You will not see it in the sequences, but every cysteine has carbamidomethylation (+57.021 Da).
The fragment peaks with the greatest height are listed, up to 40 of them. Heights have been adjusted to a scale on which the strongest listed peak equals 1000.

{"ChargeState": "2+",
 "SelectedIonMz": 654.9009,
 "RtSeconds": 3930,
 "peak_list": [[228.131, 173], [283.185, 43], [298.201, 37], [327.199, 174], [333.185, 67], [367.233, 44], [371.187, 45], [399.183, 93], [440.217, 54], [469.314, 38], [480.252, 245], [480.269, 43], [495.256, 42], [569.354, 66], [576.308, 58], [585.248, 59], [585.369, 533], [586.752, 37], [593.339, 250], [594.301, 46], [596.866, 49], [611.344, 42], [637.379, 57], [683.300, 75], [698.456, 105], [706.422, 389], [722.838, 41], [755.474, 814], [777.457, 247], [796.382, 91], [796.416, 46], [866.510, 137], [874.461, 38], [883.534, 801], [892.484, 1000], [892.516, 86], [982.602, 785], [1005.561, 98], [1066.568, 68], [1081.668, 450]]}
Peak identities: 228.131 b2; 327.199 b3; 367.233 int(GLPV); 585.369 y5; 593.339 b6-H2O; 611.344 b6; 698.456 y6; 706.422 b7-H2O; 755.474 y7; 866.510 y8-NH3; 883.534 y8; 982.602 y9; 1081.668 y10
Call: VQVVQGLPVTLR
Confidence: 99%
Monoisotopic mass: 1307.7925 Da | Precursor error: -4.0 ppm | Explained intensity: 62% | Bonds covered: 6 of 11 | Observed mass: 1307.787 Da | Stretches of unproven order: V1-Q2, P8-R12

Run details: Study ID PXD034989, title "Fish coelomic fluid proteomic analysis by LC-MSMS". The digestion used trypsin. Measured on timsTOF Pro.